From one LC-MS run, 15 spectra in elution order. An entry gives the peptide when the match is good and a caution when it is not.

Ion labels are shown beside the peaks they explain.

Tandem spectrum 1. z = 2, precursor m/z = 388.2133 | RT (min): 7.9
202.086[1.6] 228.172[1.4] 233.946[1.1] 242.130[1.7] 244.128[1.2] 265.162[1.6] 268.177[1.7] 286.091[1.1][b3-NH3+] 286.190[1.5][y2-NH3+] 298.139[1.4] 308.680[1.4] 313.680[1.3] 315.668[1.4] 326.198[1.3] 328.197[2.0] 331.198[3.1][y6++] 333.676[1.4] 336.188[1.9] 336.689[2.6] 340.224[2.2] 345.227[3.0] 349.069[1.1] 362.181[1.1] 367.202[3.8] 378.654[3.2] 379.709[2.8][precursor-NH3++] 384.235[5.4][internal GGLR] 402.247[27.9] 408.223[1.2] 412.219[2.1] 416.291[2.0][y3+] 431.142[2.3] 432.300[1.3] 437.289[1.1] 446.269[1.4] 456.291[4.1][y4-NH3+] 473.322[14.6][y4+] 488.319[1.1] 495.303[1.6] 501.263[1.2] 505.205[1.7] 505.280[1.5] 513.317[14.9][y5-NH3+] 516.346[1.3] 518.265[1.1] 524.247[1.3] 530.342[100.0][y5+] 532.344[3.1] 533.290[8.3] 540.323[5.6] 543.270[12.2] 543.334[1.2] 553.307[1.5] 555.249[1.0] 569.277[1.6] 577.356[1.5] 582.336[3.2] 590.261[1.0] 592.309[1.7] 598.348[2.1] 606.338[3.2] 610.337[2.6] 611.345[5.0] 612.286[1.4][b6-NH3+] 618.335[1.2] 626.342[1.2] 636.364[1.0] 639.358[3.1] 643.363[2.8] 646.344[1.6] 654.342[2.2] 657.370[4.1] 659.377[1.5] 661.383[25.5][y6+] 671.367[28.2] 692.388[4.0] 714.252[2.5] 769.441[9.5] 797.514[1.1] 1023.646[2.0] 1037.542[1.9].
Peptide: NMGGLRK, probability 90%
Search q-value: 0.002 | Residues the ladder does not order: L5-K7

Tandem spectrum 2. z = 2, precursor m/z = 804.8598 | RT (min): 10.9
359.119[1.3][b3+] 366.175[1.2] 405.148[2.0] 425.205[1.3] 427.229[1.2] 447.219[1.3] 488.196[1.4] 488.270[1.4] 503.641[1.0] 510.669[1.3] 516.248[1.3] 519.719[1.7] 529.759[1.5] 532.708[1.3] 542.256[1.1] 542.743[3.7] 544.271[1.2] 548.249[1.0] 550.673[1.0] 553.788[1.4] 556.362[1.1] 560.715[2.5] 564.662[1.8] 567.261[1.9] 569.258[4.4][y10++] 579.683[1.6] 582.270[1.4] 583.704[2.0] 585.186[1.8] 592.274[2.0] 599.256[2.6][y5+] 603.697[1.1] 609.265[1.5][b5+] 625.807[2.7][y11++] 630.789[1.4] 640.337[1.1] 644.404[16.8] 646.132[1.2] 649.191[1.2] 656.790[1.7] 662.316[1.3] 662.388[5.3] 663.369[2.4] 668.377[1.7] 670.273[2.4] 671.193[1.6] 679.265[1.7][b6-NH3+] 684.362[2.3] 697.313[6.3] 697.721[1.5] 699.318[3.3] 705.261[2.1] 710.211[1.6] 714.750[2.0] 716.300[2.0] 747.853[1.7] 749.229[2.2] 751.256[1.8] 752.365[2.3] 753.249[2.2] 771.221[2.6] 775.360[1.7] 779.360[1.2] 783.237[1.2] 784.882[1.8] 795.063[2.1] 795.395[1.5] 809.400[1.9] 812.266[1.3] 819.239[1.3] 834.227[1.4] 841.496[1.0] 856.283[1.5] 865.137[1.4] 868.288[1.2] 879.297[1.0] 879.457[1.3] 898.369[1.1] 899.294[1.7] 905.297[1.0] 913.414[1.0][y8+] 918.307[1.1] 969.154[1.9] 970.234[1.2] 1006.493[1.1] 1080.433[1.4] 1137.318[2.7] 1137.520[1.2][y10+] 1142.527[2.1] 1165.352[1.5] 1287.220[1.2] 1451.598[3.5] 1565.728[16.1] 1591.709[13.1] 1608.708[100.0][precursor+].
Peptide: NEDIHSSNIGDHDR, probability 90%
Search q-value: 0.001 | Residues the ladder does not order: N1-D3, S7-I9, G10-R14

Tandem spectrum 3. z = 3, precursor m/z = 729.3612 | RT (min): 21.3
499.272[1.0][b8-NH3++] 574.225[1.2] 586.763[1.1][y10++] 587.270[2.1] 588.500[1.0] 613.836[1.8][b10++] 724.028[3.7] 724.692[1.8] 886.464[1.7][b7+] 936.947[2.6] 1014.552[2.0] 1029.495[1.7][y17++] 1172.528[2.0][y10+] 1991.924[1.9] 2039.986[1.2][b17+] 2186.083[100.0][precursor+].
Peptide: KWVTENKKPDGSDYDIYK, probability 90%
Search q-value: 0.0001 | Residues the ladder does not order: W2-K7, P9-D10, G11-Y17

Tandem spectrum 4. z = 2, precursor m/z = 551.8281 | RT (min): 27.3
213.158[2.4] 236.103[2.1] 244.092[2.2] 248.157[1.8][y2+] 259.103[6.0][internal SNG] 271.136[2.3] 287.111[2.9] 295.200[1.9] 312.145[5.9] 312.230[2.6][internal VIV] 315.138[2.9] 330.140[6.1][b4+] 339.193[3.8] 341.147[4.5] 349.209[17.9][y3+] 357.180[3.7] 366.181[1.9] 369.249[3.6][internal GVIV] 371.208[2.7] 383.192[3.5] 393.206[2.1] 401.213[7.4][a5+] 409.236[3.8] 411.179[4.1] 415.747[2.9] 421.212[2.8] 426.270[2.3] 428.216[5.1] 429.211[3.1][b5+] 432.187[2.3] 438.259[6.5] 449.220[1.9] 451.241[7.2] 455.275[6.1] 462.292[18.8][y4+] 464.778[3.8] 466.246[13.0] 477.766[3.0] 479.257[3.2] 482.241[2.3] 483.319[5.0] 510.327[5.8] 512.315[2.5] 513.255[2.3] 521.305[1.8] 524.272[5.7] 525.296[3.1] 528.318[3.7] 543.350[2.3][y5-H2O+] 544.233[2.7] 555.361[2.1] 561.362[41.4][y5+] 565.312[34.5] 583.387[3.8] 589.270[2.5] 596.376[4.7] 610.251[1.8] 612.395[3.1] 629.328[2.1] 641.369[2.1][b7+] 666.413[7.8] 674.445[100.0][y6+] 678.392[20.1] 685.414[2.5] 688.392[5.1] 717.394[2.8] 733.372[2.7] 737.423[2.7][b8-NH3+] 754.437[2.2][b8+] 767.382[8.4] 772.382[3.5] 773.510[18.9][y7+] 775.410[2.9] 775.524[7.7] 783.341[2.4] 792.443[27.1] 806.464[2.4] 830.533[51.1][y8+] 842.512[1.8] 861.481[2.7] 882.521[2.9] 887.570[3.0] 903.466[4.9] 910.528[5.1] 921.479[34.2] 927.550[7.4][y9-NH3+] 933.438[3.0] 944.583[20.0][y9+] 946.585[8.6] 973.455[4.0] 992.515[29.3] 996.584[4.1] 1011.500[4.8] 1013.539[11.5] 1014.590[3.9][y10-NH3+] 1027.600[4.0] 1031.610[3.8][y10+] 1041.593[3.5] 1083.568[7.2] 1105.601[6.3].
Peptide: ASNGVIVITTK, probability 99%
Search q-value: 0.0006 | Residues the ladder does not order: T10-K11

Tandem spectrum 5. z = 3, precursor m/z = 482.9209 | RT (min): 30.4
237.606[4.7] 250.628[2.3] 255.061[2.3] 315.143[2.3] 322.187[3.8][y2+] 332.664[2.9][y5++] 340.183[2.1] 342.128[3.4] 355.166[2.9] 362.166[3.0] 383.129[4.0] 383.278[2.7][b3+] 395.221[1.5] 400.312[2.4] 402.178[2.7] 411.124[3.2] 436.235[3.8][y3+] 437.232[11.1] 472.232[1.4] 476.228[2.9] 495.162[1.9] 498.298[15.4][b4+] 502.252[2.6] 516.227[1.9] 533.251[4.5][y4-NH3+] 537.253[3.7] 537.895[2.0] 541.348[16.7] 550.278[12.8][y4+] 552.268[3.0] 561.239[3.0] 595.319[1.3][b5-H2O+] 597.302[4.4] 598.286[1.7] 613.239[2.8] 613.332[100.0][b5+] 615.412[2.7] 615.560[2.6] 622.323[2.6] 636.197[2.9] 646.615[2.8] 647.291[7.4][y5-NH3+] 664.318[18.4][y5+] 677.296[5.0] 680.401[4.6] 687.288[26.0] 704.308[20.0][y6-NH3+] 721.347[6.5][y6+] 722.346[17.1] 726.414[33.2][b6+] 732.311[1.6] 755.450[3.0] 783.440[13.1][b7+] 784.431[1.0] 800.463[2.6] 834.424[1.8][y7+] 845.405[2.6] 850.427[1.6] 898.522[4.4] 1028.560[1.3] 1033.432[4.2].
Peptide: IRIDDLGNNNFR, probability 99%
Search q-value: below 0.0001 | Residues the ladder does not order: I1-I3, F11-R12

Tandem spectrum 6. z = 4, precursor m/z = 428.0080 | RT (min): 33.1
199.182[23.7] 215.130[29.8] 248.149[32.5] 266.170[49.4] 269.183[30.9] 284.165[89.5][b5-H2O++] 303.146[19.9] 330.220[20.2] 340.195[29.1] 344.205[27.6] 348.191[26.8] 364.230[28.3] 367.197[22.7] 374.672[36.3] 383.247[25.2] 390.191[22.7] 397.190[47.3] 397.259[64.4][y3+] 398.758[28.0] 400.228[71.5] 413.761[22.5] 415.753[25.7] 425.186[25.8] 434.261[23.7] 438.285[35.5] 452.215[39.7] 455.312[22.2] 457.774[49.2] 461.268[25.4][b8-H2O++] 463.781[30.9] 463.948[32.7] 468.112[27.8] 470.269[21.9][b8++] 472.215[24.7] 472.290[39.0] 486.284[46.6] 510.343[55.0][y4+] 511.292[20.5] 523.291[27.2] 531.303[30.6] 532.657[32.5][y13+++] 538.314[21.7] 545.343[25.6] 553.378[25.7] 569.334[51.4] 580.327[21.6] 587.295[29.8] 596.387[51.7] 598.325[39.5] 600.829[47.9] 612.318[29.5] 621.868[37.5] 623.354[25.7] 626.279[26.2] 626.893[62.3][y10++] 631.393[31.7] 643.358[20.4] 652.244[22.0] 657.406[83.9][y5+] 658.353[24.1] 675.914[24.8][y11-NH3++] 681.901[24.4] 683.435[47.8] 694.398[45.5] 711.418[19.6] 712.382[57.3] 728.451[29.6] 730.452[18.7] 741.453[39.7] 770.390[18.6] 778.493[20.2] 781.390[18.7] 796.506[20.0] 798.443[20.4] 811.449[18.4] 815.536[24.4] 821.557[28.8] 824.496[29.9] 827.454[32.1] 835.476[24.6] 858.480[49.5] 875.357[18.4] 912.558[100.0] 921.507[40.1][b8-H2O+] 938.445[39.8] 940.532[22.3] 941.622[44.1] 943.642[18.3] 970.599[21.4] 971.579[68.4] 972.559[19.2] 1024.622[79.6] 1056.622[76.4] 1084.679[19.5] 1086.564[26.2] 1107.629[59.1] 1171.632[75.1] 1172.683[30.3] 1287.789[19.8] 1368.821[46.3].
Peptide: IDIDKRPTIFIIHK, probability 90%
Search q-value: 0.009 | Residues the ladder does not order: D2-D4, K5-T8, I12-K14

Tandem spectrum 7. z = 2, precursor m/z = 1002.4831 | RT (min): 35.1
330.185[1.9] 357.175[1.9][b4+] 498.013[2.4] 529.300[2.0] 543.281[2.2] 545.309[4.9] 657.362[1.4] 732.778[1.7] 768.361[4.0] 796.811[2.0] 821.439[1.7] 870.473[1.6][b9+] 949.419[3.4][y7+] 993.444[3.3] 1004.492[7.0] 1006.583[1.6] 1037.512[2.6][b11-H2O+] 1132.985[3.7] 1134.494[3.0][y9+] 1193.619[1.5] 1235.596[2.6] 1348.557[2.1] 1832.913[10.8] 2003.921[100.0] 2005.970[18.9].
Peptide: GDAIIVSDVGQHQMFAC(cam)R, probability 60%

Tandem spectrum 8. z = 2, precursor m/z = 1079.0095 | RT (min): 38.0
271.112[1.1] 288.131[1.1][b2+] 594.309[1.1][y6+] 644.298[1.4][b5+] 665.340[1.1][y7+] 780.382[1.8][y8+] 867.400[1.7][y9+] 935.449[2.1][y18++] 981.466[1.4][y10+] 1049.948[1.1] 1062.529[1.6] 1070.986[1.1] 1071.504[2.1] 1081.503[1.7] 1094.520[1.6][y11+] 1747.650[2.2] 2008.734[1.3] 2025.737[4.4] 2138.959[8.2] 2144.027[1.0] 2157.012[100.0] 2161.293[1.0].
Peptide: WTIENQGSFLNSDATASTSK, probability 90%
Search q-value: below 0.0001 | Residues the ladder does not order: W1-T2, I3-N5, Q6-F9, T15-K20

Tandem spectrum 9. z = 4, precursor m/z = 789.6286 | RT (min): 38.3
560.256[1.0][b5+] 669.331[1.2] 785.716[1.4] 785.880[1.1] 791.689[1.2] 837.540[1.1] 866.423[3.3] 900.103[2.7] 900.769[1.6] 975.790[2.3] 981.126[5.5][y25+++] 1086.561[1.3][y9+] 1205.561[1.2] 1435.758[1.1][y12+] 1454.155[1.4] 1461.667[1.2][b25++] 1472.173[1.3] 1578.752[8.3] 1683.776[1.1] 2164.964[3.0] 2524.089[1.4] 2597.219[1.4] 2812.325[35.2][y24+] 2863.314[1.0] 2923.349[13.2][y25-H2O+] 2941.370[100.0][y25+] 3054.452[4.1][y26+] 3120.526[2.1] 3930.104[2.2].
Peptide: TIEDTNQNGQFDKNDVLHYNYIDLASK, probability 90%
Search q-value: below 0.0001 | Residues the ladder does not order: D4-T5, N6-D15, V16-H18, Y19-A25, S26-K27

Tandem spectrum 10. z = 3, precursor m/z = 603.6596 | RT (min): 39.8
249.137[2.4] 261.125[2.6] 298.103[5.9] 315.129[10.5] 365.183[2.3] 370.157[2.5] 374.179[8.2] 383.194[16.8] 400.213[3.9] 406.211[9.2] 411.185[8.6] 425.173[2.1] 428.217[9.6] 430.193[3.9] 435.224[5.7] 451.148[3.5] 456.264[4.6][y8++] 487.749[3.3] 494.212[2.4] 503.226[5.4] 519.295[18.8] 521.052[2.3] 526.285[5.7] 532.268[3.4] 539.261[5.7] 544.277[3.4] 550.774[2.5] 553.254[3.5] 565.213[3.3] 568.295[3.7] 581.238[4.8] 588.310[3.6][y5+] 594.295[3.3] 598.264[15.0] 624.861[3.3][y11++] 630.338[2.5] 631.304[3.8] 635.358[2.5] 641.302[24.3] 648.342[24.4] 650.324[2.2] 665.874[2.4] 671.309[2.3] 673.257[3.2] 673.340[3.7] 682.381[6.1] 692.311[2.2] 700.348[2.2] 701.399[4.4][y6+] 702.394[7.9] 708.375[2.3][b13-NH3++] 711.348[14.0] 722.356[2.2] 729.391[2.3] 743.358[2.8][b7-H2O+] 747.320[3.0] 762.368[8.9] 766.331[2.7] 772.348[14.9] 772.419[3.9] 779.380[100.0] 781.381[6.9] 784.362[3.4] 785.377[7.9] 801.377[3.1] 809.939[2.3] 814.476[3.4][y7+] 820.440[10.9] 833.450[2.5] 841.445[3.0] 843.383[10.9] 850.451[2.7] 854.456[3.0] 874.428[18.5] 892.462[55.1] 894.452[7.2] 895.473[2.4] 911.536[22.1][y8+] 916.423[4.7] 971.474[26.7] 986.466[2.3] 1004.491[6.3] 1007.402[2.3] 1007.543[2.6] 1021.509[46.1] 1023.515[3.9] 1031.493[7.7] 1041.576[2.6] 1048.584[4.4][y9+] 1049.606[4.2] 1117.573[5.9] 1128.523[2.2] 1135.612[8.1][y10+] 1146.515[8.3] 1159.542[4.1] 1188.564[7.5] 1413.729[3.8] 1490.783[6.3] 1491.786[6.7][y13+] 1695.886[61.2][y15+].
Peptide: IGFENLSHPLLNPTTR, probability 99%
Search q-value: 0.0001 | Residues the ladder does not order: G2-F3, E4-N5, N12-R16
Probably mixed in: ANELMELMQK/2 at m/z 603.80, with b3+ 315.129, y3+ 406.211, y4+ 519.295, y5+ 648.342, y6+ 779.380, b7+ 801.377, y7+ 892.462, y8+ 1021.509

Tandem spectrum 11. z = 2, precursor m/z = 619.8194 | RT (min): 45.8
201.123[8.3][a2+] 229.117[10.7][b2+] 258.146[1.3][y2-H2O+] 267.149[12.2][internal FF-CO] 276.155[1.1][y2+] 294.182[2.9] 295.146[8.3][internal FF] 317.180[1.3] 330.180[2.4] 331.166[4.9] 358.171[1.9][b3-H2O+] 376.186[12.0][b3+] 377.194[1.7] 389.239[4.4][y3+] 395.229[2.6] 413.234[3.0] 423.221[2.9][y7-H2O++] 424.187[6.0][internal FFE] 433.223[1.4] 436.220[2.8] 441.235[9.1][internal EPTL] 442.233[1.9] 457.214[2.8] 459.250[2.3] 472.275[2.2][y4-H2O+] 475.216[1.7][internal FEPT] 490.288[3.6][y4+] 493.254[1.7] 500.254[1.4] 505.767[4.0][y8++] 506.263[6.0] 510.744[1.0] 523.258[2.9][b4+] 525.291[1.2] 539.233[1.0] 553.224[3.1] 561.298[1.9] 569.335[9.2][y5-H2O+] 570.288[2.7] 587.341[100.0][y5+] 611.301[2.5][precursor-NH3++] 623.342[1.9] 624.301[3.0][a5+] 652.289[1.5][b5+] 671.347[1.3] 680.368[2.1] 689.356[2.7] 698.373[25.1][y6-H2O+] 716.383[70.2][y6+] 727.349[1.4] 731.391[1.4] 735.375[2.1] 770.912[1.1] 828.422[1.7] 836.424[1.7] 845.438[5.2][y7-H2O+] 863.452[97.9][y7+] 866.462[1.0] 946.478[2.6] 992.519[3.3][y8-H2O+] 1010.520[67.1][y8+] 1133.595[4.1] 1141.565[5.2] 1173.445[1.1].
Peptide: DLFFEPTLEK, probability 99%
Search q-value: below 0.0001 | Residues the ladder does not order: D1-L2, E9-K10

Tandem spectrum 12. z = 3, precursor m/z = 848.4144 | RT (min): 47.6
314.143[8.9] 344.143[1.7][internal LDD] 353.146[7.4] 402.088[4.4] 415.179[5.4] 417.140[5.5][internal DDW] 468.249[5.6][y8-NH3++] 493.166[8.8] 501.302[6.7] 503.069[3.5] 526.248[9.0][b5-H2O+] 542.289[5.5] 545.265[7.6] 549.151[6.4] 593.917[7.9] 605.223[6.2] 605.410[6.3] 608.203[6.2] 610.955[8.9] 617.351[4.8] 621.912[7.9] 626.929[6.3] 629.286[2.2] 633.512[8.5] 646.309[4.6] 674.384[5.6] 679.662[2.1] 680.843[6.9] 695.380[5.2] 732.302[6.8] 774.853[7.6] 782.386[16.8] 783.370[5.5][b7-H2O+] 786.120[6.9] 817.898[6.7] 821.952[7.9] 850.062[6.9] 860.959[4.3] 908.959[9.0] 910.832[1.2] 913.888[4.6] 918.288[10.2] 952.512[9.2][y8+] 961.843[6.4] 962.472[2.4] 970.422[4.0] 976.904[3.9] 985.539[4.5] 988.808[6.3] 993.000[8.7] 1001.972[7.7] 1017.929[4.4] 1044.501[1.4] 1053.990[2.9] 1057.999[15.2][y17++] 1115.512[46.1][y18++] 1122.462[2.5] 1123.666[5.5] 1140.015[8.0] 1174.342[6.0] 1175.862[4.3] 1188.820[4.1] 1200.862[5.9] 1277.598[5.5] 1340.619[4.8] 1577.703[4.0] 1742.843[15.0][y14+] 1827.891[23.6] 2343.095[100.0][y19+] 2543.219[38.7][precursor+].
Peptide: TVLDDWAWAQQNYSFTIDKNK, probability 90%
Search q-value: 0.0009 | Residues the ladder does not order: T1-V2, D5-A7, W8-Y13, S14-K21

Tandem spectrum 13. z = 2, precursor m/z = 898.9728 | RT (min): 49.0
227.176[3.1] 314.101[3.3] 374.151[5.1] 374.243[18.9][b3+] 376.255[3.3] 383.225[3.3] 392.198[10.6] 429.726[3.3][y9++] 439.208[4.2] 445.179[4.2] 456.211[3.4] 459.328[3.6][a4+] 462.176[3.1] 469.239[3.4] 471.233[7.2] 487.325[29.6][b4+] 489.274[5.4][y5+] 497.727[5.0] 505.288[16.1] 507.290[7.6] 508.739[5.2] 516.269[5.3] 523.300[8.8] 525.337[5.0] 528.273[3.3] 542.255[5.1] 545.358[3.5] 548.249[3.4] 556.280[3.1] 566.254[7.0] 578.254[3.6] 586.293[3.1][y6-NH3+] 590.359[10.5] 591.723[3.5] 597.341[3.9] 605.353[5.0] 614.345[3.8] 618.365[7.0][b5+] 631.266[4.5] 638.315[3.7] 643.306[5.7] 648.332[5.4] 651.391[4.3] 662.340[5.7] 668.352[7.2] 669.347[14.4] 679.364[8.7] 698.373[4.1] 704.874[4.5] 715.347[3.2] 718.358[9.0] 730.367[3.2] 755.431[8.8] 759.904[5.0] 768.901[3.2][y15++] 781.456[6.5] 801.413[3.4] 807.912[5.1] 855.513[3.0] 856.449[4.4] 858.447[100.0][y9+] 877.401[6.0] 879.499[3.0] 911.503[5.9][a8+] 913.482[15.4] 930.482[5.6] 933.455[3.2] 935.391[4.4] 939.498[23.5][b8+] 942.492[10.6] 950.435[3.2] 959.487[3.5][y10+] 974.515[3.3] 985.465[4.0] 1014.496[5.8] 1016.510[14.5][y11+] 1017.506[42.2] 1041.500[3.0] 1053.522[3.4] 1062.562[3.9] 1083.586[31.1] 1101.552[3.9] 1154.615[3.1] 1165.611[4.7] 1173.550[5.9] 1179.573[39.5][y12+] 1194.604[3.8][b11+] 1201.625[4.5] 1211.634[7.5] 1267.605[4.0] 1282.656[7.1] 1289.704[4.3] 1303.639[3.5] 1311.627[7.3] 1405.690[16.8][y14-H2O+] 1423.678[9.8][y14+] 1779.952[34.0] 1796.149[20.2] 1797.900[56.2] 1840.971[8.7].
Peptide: FLLLMYGTPGTNSGAVR, probability 99%
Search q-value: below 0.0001 | Residues the ladder does not order: F1-L2, P9-T11, S13-R17
Probably mixed in: TSIVDAGAGIGLNSTFFK/2 at m/z 899.47, with y7+ 856.449, b11+ 942.492, y10+ 1083.586, y11+ 1154.615, y12+ 1211.634

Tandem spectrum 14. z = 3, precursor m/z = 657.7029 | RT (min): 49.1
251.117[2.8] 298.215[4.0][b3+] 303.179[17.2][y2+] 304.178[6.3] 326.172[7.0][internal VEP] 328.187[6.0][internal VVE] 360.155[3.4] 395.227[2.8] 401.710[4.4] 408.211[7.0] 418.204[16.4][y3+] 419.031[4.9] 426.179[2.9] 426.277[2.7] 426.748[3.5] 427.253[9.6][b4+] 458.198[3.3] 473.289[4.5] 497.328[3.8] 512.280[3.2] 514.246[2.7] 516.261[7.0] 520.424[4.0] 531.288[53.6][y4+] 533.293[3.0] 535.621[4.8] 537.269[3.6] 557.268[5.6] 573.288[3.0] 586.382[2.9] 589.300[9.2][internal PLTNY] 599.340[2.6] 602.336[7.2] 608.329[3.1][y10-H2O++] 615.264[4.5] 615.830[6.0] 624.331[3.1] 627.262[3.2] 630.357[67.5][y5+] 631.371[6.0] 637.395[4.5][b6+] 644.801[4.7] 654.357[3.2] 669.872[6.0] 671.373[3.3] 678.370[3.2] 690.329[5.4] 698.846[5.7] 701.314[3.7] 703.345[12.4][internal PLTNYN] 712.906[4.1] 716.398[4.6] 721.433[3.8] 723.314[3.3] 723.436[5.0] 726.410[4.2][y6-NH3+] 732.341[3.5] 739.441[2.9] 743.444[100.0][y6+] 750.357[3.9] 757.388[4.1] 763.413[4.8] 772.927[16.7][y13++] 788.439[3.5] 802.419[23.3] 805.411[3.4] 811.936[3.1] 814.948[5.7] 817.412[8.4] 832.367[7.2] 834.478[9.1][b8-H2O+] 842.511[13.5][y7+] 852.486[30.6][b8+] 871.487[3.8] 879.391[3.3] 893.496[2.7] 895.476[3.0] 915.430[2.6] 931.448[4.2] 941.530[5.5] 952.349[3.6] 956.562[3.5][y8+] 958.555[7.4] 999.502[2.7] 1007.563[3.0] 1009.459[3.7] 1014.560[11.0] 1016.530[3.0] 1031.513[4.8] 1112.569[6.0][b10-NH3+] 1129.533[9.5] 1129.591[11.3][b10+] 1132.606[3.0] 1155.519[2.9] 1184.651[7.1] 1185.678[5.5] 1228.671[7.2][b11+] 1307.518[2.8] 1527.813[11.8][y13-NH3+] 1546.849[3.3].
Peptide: VVVEPLTNYNVLVLDQR, probability 99%
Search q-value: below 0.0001 | Residues the ladder does not order: P5-L6, T7-N8, Q16-R17

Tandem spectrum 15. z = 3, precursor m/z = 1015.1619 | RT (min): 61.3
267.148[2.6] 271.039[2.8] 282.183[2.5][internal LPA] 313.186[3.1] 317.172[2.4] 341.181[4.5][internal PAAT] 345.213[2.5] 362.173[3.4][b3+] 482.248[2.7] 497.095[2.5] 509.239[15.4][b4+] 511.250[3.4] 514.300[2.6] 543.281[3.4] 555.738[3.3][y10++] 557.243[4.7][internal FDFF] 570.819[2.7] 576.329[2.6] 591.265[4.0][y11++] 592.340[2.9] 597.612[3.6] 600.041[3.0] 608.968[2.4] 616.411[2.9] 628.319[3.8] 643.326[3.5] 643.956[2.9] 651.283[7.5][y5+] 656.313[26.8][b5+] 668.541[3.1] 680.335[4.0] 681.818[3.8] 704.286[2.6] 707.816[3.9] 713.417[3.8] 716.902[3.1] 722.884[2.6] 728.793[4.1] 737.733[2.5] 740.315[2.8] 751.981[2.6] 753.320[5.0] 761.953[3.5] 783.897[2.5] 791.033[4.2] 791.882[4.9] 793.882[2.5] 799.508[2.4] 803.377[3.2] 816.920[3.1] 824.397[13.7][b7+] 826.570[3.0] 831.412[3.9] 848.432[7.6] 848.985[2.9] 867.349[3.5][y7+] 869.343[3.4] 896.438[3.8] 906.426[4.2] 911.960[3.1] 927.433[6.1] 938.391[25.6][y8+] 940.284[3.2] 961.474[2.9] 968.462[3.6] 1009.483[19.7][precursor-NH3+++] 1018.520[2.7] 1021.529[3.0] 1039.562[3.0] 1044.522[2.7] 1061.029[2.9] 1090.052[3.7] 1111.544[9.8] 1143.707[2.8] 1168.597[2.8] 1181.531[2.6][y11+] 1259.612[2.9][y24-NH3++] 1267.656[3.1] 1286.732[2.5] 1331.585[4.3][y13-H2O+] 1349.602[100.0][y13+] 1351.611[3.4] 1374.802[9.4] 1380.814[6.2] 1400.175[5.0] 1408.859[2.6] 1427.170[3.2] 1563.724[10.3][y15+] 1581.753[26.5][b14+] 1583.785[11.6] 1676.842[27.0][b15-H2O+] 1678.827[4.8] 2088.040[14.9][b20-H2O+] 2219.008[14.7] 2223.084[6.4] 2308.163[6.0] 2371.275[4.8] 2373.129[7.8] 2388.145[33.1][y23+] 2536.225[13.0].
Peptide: VFDFFPAPGQFINTLPAATAADTDETMR, probability 90%
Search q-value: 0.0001 | Residues the ladder does not order: V1-D3, P6-A7, P8-N13, P16-A17, T19-A20, D22-T23, D24-R28

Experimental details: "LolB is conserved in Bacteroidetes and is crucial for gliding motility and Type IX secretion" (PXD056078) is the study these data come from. Species of origin: Flavobacterium johnsoniae. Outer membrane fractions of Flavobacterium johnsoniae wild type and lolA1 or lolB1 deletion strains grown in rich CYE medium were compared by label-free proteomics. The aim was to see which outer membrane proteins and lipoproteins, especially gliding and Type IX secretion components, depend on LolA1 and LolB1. For digestion, trypsin was used. Instrument | timsTOF Pro.